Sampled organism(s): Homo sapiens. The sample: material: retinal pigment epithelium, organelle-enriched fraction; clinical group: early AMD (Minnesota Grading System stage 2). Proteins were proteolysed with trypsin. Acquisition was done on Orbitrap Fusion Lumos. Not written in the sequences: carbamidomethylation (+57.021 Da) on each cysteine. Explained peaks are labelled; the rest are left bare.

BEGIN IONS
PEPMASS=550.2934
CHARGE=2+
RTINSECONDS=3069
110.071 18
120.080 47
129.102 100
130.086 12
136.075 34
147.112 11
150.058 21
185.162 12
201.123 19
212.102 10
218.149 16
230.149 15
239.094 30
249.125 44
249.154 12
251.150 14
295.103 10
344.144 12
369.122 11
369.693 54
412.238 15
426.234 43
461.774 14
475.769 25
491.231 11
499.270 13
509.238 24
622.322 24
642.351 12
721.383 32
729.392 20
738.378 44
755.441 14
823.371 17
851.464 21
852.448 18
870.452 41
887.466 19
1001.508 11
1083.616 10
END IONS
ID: unidentified
Neutral mass: 1098.572 Da